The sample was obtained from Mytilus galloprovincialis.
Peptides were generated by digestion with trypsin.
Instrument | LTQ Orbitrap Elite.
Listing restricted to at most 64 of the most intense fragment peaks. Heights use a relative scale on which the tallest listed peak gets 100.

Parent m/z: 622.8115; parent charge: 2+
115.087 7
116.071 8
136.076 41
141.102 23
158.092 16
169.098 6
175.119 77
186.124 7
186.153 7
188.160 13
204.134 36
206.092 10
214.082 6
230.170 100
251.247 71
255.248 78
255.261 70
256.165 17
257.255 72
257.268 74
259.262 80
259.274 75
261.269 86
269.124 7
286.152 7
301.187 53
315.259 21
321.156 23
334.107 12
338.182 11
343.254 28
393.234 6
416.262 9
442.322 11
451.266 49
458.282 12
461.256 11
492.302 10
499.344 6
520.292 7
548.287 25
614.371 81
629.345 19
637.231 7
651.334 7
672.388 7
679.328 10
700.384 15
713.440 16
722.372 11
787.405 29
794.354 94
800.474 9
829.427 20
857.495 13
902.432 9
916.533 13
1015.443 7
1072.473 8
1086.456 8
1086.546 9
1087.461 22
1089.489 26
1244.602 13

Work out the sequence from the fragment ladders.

The precursor ion (m/z 622.8115, charge 2+) has a neutral mass of 1243.608 Da.

Reading the y ions from the C-terminus, with water plus a proton (19.018) as the start:
y1 175.119: +156.101 = R
y2 338.182: +163.063 = Y
y3 451.266: +113.084 = L/I
End of the y ladder to MH+: 793.35 = a gap of unknown composition

b ladder, read from the N-terminal end, beginning with a proton (1.007):
b 461.256: +460.249 = a gap that may be A + C(+57.02), after taking off the terminal +229.16 (this step gives no order)
b 548.287: +87.031 = S
b 679.328: +131.041 = M
b 794.354: +115.026 = D
Between the last b ion and the whole peptide (MH+ - H2O): 432.25 = a gap of unknown composition

Together the steps give (460.249 Da)SMDLYR, with each open stretch written as its mass. L stands for leucine or isoleucine, which have the same mass.

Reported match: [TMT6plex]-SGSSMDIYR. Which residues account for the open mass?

460.249 Da is [TMT6plex]-SGS, whose residues add up to 460.248.
Peptide mass: 1243.607 Da (calculated).

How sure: secure
Peak identities:
* 136.076 = Y immonium
* 158.092 = y1-NH3
* 175.119 = y1
* 230.170 = tag ion
* 321.156 = y2-NH3
* 334.107 = internal SMD
* 338.182 = y2
* 451.266 = y3
* 461.256 = b3
* 520.292 = a4
* 548.287 = b4
* 651.334 = a5
* 679.328 = b5
* 794.354 = b6